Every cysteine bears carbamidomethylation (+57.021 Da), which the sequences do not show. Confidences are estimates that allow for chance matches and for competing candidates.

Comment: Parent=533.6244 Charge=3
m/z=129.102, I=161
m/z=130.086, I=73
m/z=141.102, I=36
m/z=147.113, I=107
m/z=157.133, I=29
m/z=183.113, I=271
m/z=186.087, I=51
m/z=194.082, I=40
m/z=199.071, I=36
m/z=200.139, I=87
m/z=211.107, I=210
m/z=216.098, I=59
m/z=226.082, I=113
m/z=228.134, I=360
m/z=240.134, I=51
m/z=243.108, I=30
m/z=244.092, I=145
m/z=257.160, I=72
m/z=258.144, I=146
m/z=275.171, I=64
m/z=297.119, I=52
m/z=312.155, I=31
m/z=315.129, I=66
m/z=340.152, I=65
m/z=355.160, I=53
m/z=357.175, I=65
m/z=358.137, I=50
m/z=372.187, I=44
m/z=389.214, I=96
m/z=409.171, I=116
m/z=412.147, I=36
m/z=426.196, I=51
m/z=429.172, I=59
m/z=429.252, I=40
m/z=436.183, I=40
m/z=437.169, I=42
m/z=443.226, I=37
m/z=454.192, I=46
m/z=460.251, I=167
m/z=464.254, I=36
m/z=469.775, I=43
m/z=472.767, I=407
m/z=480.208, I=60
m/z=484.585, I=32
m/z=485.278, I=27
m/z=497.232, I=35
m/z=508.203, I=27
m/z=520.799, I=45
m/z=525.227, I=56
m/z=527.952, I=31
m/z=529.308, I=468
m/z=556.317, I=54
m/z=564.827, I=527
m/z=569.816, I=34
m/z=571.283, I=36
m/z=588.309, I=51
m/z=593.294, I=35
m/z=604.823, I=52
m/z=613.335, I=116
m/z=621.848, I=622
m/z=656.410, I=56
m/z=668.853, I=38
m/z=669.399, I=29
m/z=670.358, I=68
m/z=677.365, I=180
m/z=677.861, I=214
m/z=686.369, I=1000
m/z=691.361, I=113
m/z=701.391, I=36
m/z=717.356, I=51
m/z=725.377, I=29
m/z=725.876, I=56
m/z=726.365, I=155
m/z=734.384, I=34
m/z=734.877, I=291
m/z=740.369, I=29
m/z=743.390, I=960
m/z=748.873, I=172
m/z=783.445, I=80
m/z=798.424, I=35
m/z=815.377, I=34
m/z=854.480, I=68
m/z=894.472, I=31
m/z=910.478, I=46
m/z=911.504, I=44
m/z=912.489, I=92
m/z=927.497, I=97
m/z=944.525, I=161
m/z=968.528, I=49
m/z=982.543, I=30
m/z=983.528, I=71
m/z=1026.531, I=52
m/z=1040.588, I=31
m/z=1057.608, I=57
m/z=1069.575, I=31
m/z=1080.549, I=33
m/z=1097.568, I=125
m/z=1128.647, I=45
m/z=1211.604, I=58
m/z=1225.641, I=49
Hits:
1) LNENAISRLQANQK [99%]
Mods: none
Elemental formula: C66H115N23O23
Calculated mass: 1597.8536 Da
Precursor error: -1.4 ppm
Explained intensity: 73%
Protein: Tripartite motif-containing protein 16 (TRIM16, O95361)
Protein positions: 189-202
Protein's organism: Homo sapiens
Precursor neutral mass: 1597.851 Da
Peak assignments:
m/z 129.102: y1-H2O
m/z 130.086: y1-NH3
m/z 147.113: y1
m/z 186.087: NA internal
m/z 200.139: a2
m/z 211.107: b2-NH3
m/z 216.098: NE-CO internal
m/z 226.082: NE-H2O internal
m/z 228.134: b2
m/z 243.108: NQ internal
m/z 244.092: NE internal
m/z 257.160: y2-H2O
m/z 258.144: y2-NH3
m/z 275.171: y2
m/z 297.119: ENA-H2O internal
m/z 315.129: ENA internal
m/z 340.152: b3-NH3
m/z 357.175: b3
m/z 358.137: NEN internal
m/z 372.187: y3-NH3
m/z 389.214: y3
m/z 429.172: NENA internal
m/z 429.252: y7++
m/z 443.226: y4-NH3
m/z 454.192: b4-NH3
m/z 460.251: y4
m/z 464.254: y8-NH3++
m/z 472.767: y8++
m/z 520.799: y9-NH3++
m/z 525.227: b5-NH3
m/z 527.952: precursor-NH3+++
m/z 529.308: y9++
m/z 556.317: y10-NH3++
m/z 564.827: y10++
m/z 571.283: y5-NH3
m/z 588.309: y5
m/z 613.335: y11-NH3++
m/z 621.848: y11++
m/z 677.365: y12-H2O++
m/z 677.861: y12-NH3++
m/z 686.369: y12++
m/z 701.391: y6
m/z 734.384: y13-H2O++
m/z 734.877: y13-NH3++
m/z 743.390: y13++
m/z 927.497: y8-NH3
m/z 944.525: y8
m/z 1040.588: y9-NH3
m/z 1057.608: y9
m/z 1128.647: y10

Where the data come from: Organism(s): Homo sapiens. Proteolysis was carried out with trypsin. MS/MS fragmentation: HCD.